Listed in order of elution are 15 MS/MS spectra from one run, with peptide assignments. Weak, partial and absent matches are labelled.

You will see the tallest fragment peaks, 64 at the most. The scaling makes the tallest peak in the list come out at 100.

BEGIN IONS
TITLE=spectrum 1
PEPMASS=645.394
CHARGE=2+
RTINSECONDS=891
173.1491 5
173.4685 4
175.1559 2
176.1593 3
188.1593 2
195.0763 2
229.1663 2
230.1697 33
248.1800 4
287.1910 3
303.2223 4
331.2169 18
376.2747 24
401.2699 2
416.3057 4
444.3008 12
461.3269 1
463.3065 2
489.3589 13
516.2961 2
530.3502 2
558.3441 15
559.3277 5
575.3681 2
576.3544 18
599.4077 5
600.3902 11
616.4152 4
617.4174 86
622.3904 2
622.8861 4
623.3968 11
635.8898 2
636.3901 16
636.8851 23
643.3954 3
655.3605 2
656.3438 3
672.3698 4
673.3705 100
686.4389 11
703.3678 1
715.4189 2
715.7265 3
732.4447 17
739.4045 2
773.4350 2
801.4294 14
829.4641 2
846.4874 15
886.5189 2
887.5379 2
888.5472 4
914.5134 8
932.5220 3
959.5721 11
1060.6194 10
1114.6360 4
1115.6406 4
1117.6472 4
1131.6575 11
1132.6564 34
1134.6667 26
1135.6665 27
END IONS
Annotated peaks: y1 (376.27), y2 (489.36), y3 (617.42), y4 (732.44), y5 (846.49), y6 (959.57), b1 (331.22), b2 (444.30), b3 (558.34), b4 (673.37), b5 (801.43), b6 (914.51), y3-H2O (599.41), y3-NH3 (600.39), y4-NH3 (715.42), y5-NH3 (829.46), b4-H2O (655.36), b4-NH3 (656.34), a1 (303.22), a2 (416.31), a3 (530.35), a5 (773.44), a6 (886.52), precursor-H2O++ (636.39), precursor-NH3++ (636.89), cleaved tag (230.17)
Proposed peptide: [+229.1629]-TLNN[+0.9840]QIK[+229.1629]
Certainty: high, 99%

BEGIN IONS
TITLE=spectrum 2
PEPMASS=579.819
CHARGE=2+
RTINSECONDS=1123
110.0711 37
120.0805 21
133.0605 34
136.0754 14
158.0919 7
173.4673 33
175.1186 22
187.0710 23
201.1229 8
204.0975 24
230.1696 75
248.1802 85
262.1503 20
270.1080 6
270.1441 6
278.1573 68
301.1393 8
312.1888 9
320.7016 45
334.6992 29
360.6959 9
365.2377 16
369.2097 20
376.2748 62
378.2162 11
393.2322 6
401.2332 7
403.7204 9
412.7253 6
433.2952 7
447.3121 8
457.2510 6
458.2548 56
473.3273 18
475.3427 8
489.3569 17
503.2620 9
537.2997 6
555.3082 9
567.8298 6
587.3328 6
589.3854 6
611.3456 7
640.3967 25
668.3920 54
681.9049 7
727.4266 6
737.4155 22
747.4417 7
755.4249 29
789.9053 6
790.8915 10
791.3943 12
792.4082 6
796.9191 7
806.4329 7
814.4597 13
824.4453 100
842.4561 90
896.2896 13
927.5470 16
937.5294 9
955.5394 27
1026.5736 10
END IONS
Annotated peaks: y1 (133.06), y2 (204.10), b2 (401.23), b3 (458.25), b4 (555.31), b5 (668.39), b6 (755.42), b7 (842.46), b8 (955.54), b9 (1026.57), y2-NH3 (187.07), b4-H2O (537.30), b6-H2O (737.42), b7-H2O (824.45), b8-H2O (937.53), a5 (640.40), a6 (727.43), a7 (814.46), a8 (927.55), cleaved tag (230.17)
Proposed peptide: [+229.1629]-GNGPISSLAN
Certainty: high, 99%

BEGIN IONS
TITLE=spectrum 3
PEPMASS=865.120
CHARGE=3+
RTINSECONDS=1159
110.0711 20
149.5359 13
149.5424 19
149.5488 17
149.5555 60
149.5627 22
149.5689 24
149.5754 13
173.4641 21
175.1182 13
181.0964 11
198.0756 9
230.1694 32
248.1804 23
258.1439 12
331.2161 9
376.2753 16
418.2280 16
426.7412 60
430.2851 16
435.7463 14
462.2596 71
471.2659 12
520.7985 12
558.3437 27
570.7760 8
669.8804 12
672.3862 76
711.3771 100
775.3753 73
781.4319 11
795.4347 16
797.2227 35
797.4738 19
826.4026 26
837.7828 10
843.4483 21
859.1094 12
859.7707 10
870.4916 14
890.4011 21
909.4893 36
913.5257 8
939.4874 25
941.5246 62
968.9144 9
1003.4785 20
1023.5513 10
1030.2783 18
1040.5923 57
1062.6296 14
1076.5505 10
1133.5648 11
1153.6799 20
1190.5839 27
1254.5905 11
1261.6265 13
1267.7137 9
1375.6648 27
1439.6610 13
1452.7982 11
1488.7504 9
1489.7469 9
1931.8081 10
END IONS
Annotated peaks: y1 (175.12), y6 (775.38), y7 (890.40), y8 (1003.48), y9++ (570.78), y11 (1254.59), y13 (1439.66), y15++ (826.40), b1 (331.22), b2 (430.29), b3 (558.34), b4 (672.39), b6 (870.49), b7 (941.52), b8 (1040.59), b9 (1153.68), b10 (1267.71), b13 (1452.80), b14++ (795.43), b16++ (909.49), y6-CH4SO (711.38), y8-CH4SO (939.49), y9-CH4SO (1076.55), y10-CH4SO (1133.56), y11-CH4SO (1190.58), y12-CH4SO (1261.63), y13-CH4SO (1375.66), y14-CH4SO (1488.75), b8-NH3 (1023.55), b15-NH3++ (843.45), a7 (913.53), precursor-NH3+++ (859.11), imm(H) (110.07), cleaved tag (230.17), y14-CH4SO isotope (1489.75)
Proposed peptide: [+229.1629]-TVQNPTAVINAGGHLDPEM[+15.9949]VQR at M+1
Certainty: high, 99%

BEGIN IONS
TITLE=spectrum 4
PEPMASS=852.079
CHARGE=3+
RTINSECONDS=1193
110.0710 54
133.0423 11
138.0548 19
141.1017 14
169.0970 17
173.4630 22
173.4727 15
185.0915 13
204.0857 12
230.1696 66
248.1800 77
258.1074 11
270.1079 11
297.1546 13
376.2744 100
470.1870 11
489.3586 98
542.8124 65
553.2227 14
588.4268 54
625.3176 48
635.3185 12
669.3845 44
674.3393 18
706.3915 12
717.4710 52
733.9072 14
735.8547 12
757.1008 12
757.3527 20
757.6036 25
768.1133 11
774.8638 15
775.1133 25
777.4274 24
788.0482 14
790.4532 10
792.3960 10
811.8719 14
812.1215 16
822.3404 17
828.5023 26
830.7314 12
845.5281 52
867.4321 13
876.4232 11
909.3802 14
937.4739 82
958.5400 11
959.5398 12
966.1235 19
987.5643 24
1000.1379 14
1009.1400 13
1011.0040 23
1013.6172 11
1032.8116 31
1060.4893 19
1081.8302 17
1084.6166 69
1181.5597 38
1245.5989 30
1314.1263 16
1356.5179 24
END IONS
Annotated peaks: y1 (376.27), y4 (706.39), y5 (777.43), y7 (987.56), y8 (1084.62), y8++ (542.81), b5 (822.34), b6 (909.38), b10 (1356.52), y12-H2O++ (733.91), imm(C(cam)) (133.04), cleaved tag (230.17)
Proposed peptide: [+229.1629]-ESTC[+57.0215]DSC[+57.0215]GTELPPLAENSK[+229.1629] at M+1
Certainty: fairly high, 90%

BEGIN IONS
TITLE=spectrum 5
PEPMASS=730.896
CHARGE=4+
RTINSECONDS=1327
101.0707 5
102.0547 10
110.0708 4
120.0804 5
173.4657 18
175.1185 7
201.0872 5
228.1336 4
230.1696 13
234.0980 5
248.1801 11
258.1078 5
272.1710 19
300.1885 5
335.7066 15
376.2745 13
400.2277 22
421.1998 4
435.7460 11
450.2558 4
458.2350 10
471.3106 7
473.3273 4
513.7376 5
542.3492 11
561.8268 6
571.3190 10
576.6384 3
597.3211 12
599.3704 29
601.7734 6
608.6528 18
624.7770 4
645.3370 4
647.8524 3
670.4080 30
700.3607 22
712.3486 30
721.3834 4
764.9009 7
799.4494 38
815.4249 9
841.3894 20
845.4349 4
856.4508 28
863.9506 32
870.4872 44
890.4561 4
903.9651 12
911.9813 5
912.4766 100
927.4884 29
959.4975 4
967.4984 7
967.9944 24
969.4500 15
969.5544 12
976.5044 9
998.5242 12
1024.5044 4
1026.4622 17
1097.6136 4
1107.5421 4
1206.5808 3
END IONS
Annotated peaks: y1 (175.12), y7++ (561.83), y9++ (647.85), y10++ (721.38), y11++ (764.90), y12++ (815.42), y13++ (863.95), y14++ (912.48), y14+++ (608.65), y15++ (976.50), b3 (471.31), b4 (542.35), b5 (599.37), b6 (670.41), b7 (799.45), b8 (870.49), b9 (969.55), b10 (1097.61), y14-NH3++ (903.97), y15-H2O++ (967.50), y15-NH3++ (967.99), int AE (201.09), int VQ (228.13), int GAE (258.11), imm(Q) (101.07), imm(E) (102.05), imm(F) (120.08), cleaved tag (230.17)
Proposed peptide: [+229.1629]-AVAAGAEAVQPPTSFGDK[+229.1629]E[+57.0215]TGFVR
Certainty: medium, 65%

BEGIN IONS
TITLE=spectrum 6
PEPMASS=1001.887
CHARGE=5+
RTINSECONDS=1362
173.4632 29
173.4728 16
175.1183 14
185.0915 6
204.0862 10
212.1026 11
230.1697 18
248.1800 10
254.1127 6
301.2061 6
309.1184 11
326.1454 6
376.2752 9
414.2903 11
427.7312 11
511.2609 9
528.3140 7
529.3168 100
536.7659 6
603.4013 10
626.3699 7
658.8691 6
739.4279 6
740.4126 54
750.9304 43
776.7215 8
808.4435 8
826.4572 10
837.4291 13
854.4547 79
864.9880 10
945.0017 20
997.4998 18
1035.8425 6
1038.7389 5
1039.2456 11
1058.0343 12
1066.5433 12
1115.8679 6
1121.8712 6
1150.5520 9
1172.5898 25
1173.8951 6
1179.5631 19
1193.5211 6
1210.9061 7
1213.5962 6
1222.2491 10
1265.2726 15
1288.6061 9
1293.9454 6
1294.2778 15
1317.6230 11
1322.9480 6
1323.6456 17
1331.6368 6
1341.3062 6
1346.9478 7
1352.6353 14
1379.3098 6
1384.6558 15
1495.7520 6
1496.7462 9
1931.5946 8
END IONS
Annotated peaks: y1 (175.12), y9++ (658.87), y11++ (750.93), y12++ (808.44), y13++ (864.99), y14++ (945.00), y16++ (1066.54), y18++ (1172.59), y21++ (1495.75), y21+++ (997.50), y22+++ (1035.84), y25+++ (1150.55), y26+++ (1179.56), y27+++ (1222.25), y29+++ (1293.95), y30+++ (1322.95), b1 (301.21), b2 (414.29), b3 (529.32), b4 (626.37), b5 (740.41), b6 (854.45), y16-NH3++ (1058.03), b6-NH3 (837.43), a6 (826.46), int PS (185.09), int PN (212.10), int PNN (326.15), cleaved tag (230.17), y29+++ isotope (1294.28)
Proposed peptide: [+229.1629]-ALDPNNPSSSQQSSQEDK[+229.1629]C[+57.0215]EPDQDC[+57.0215]IDAIK[+229.1629]ENEAVIER at M+1
Certainty: fairly high, 95%

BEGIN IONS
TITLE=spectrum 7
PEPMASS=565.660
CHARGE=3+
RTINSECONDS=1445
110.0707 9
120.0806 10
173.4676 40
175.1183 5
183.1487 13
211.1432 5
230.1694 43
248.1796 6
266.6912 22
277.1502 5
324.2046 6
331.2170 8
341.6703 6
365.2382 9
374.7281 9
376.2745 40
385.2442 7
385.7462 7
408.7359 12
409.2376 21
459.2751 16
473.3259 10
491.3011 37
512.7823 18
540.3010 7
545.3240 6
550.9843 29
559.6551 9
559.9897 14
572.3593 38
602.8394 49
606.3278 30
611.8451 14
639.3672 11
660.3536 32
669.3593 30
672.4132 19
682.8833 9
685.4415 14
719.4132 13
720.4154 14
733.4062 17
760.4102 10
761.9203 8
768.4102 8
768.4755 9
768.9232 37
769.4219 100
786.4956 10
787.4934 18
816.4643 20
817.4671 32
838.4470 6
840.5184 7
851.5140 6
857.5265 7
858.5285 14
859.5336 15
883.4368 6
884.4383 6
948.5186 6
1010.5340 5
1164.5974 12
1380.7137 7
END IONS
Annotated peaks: no ion series assigned
Proposed peptide: not identified

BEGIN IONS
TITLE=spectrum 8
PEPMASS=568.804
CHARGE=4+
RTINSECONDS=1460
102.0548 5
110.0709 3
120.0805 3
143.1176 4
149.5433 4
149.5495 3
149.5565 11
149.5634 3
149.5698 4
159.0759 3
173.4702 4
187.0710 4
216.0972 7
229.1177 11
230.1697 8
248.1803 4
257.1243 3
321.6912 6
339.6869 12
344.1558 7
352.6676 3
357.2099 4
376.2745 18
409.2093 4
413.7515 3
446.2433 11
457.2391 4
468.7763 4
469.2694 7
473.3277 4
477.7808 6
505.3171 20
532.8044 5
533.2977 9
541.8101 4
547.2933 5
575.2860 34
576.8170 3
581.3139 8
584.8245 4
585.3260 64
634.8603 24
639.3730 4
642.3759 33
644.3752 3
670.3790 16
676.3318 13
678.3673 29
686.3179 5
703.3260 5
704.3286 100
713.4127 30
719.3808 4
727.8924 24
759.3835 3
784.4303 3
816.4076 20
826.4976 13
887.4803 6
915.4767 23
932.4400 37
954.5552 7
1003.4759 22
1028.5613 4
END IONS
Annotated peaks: y1 (376.27), y2 (505.32), y3 (642.38), y3++ (321.69), y4 (713.41), y4++ (357.21), y5 (826.50), y5++ (413.75), y6 (954.56), y6++ (477.78), y7++ (541.81), y8++ (585.33), y9++ (634.86), y10++ (670.38), y11++ (727.89), y12++ (784.43), y14++++ (457.24), b2 (446.24), b3 (575.29), b4 (704.33), b6 (932.44), b7 (1003.48), y6-H2O++ (468.78), y6-NH3++ (469.27), y7-H2O++ (532.80), y7-NH3++ (533.30), y8-NH3++ (576.82), y11-NH3++ (719.38), b4-H2O (686.32), a3 (547.29), a4 (676.33), int DA-CO (159.08), int DA (187.07), int SQ (216.10), int LD (229.12), int QQ (257.12), int SQQ (344.16), imm(E) (102.05), imm(H) (110.07), cleaved tag (230.17)
Proposed peptide: [+229.1629]-SEEELDAVSQQLAHEK[+229.1629] at M+1
Certainty: high, 99%

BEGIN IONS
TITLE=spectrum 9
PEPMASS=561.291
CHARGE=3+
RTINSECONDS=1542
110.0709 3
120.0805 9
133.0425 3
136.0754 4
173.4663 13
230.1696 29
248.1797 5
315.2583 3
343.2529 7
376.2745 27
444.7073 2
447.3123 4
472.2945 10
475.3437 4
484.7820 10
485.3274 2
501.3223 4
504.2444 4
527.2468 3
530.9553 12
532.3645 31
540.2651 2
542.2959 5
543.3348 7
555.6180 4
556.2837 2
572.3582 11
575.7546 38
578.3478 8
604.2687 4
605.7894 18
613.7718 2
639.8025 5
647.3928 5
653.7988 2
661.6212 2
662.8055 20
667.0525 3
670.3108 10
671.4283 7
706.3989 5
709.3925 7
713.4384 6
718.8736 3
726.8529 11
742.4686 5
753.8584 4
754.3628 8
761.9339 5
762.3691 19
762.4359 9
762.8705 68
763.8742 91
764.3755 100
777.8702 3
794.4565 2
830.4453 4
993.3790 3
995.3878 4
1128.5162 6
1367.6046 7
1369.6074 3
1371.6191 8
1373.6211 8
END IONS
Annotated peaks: y1 (376.27), y2 (475.34), y3 (532.36), y8++ (605.79), y9++ (670.31), b1 (343.25), b2 (472.29), b3 (543.33), b4 (706.40), a1 (315.26), precursor-NH3+++ (555.62), imm(F) (120.08), imm(C(cam)) (133.04), imm(Y) (136.08), cleaved tag (230.17)
Proposed peptide: [+229.1629]-LEAYC[+57.0215]FDGVK[+229.1629] with a sodium ion in place of a proton (+21.982 Da); the site is not settled
Certainty: fairly high, 90%

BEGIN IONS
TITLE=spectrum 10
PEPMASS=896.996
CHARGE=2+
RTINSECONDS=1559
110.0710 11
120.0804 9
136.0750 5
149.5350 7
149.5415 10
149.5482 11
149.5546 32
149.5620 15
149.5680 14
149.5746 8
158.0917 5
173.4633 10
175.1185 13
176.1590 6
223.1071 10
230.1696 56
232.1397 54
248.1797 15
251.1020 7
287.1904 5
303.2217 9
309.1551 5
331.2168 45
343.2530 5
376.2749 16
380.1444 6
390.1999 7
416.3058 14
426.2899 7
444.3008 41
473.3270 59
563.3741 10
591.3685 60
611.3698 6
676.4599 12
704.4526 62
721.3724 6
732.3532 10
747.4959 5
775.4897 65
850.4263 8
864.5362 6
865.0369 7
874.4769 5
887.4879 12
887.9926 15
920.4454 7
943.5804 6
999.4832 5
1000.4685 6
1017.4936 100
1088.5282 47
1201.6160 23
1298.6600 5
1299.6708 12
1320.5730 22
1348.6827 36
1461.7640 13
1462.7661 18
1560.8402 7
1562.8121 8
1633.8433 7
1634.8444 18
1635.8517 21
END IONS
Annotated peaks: y1 (175.12), y2 (232.14), y10 (920.45), y11 (1017.49), y12 (1088.53), y13 (1201.62), y14 (1348.68), y15 (1461.76), b1 (331.22), b2 (444.30), b3 (591.37), b4 (704.45), b5 (775.49), b7 (943.58), b14 (1560.84), y1-NH3 (158.09), y11-H2O (999.48), y11-NH3 (1000.47), b2-H2O (426.29), a1 (303.22), a2 (416.31), a3 (563.37), a4 (676.46), a5 (747.50), precursor-H2O++ (887.49), imm(F) (120.08), cleaved tag (230.17), precursor-H2O++ isotope (887.99), y15 isotope (1462.77)
Proposed peptide: [+229.1629]-TIFLAPAASVASSDGR at M+1
Certainty: high, 99%

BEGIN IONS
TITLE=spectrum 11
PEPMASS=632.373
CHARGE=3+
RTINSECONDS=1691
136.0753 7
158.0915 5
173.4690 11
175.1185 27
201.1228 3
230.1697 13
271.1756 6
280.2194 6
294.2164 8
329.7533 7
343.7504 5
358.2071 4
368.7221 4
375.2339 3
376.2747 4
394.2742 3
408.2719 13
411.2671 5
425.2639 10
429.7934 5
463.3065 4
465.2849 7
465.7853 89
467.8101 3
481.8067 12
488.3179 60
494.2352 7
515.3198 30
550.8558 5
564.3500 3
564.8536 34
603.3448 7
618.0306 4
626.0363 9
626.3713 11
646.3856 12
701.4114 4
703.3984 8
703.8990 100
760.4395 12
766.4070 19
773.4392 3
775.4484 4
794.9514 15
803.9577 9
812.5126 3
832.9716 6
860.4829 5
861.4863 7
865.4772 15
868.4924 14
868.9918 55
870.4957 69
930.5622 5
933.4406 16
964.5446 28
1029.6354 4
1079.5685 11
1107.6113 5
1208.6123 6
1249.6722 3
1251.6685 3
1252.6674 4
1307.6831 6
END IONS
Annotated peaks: y1 (175.12), y3 (375.23), y4 (488.32), y5 (603.34), y6 (766.41), y7 (865.48), y8 (964.54), y9 (1079.57), y10 (1208.61), y11 (1307.68), b1++ (294.22), b2++ (343.75), b3++ (408.27), b4 (930.56), b4++ (465.79), b5 (1029.64), b5++ (515.32), b6++ (564.85), b7++ (646.39), b8++ (703.90), b9++ (760.44), b10++ (803.96), y1-NH3 (158.09), y2-NH3 (271.18), y3-NH3 (358.21), b10-H2O++ (794.95), precursor-H2O+++ (626.04), int LS (201.12), imm(Y) (136.08), cleaved tag (230.17), precursor-H2O+++ isotope (626.37)
Proposed peptide: [+229.1629]-K[+229.1629]VEDVVYDLSLR at M+1
Certainty: high, 99%

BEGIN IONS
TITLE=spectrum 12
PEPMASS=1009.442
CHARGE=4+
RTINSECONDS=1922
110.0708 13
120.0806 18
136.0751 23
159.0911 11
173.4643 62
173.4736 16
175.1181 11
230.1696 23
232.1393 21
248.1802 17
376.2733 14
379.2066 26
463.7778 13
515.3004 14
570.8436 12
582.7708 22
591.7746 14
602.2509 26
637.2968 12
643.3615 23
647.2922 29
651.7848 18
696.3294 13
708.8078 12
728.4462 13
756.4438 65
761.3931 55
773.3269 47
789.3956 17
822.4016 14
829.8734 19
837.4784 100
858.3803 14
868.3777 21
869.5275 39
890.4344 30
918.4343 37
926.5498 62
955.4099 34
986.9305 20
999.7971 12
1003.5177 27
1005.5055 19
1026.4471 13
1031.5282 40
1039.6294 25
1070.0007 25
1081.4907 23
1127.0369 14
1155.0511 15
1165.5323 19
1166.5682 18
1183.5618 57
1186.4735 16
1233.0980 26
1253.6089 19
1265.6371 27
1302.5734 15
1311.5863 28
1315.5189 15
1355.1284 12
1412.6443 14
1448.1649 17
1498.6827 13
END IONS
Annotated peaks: y1 (175.12), y2 (232.14), y6 (696.33), y8 (868.38), y9 (955.41), y10 (1026.45), y11 (1186.47), y12 (1315.52), b8++ (602.25), b9 (1302.57), b9++ (651.78), b10++ (708.81), b11++ (773.33), b12++ (829.87), b13++ (858.38), b16++ (986.93), imm(H) (110.07), imm(F) (120.08), cleaved tag (230.17)
Proposed peptide: [+229.1629]-M[+15.9949]HANEMEDVNEIGAGEIC[+57.0215]AVFGVEC[+57.0215]ASGDTFTDGR at M+1
Certainty: medium, 65%
Not ruled out: [+229.1629]-MHANEM[+15.9949]EDVNEIGAGEIC[+57.0215]AVFGVEC[+57.0215]ASGDTFTDGR at M+1, very low, 25%

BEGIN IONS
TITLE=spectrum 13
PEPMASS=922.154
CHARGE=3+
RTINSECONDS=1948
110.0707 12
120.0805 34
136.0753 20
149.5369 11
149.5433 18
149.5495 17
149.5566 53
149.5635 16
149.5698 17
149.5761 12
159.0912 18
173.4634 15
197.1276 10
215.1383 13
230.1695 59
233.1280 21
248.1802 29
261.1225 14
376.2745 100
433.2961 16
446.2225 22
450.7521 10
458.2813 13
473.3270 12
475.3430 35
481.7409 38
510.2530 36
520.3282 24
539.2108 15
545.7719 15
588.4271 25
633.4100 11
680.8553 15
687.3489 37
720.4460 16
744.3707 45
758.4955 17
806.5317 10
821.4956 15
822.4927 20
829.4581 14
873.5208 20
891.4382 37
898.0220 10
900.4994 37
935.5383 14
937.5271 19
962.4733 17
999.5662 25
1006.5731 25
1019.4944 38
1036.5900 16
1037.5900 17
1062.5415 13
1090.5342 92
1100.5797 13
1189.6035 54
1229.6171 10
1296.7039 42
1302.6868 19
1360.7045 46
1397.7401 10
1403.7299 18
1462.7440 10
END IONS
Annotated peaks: y1 (376.27), y2 (475.34), y3 (588.43), y5 (822.49), y6 (937.53), y7 (1100.58), y9 (1360.70), y9++ (680.86), b2 (458.28), b5 (687.35), b6 (744.37), b7 (891.44), b8 (962.47), b9 (1019.49), b10 (1090.53), b11 (1189.60), b12 (1302.69), b13 (1403.73), y5-CH4SO (758.50), y6-CH4SO (873.52), y7-CH4SO (1036.59), y9-CH4SO (1296.70), y10-CH4SO (1397.74), a10 (1062.54), int IT-H2O (197.13), int IT (215.14), int PY-CO (233.13), int PY (261.12), int PYYD (539.21), imm(F) (120.08), imm(Y) (136.08), cleaved tag (230.17), y7-CH4SO isotope (1037.59)
Proposed peptide: [+229.1629]-LDGGN[+0.9840]GFAGAVITPYYDSM[+15.9949]LVK[+229.1629] at M+1
Certainty: fairly high, 85%

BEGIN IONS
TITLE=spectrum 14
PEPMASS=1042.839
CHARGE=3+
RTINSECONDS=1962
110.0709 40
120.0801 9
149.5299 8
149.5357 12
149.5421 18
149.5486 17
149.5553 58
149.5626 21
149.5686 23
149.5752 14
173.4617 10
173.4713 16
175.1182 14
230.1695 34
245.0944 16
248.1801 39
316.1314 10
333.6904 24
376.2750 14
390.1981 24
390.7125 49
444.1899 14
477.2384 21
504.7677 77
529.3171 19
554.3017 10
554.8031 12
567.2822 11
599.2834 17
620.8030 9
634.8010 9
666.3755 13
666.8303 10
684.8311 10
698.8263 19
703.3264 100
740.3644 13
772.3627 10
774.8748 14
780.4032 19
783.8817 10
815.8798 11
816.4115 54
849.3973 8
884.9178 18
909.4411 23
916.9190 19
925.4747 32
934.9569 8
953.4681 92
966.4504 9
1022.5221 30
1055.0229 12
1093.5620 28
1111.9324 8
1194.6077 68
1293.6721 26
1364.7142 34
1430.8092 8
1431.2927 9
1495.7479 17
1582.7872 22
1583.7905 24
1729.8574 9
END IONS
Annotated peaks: y1 (175.12), y7 (780.40), y8 (909.44), y9 (1022.52), y10 (1093.56), y11 (1194.61), y12 (1293.67), y13 (1364.71), y14 (1495.75), y15 (1582.79), y16 (1729.86), b1 (390.20), b4 (703.33), b5 (816.41), b6 (953.47), b6++ (477.24), b8++ (599.28), b9++ (634.80), b10++ (698.83), b11++ (772.36), b12++ (815.88), b14++ (916.92), b15++ (966.45), a6 (925.47), int PM[+15.9949] (245.09), int PM[+15.9949]A (316.13), int PM[+15.9949]AQ (444.19), imm(H) (110.07), imm(F) (120.08), cleaved tag (230.17), y15 isotope (1583.79)
Proposed peptide: [+229.1629]-C[+57.0215]PTDLHPM[+15.9949]AQFSMAVTALEQTSAFAR at M+1
Certainty: high, 99%

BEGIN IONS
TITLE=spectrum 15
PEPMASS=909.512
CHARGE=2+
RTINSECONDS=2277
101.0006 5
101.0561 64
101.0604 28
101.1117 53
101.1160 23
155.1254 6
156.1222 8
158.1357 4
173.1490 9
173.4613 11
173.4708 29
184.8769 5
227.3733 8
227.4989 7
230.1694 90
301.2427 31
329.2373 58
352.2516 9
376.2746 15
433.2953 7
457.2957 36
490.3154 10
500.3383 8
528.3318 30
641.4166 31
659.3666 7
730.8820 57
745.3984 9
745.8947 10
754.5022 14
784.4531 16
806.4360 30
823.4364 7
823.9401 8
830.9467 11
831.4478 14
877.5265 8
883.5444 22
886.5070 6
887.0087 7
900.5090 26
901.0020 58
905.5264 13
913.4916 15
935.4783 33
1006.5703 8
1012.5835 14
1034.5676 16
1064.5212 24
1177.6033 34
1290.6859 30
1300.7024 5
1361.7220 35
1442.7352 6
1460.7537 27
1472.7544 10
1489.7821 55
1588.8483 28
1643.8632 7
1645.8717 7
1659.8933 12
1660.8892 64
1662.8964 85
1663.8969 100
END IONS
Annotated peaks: y1 (376.27), y2 (433.30), y3 (490.32), y5 (784.45), y6 (935.48), y7 (1064.52), y8 (1177.60), y9 (1290.69), y10 (1361.72), y11 (1489.78), y11++ (745.40), b1 (329.24), b2 (457.30), b3 (528.33), b4 (641.42), b5 (754.50), b6 (883.54), b7 (1034.57), b11 (1442.74), y11-NH3 (1472.75), a1 (301.24), a3 (500.34), a7 (1006.57), precursor-H2O++ (900.51), precursor-NH3++ (901.00), cleaved tag (230.17), y11++ isotope (745.89)
Proposed peptide: [+229.1629]-VQALIEEFFGGK[+229.1629] + a sodium ion in place of a proton (+21.982 Da) (site open)
Certainty: fairly high, 90%

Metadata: Organism of origin: Thermochaetoides thermophila. Recorded for this sample: strain: CGMCC 3.17990; material: mycelium; medium: CCM medium; time: 3 days growth; temperature: 30, 50 and 55 °C mixed in one TMT set; fraction: 3. The enzyme used for digestion was trypsin. Mass spectrometer Q Exactive Plus, fragmentation HCD.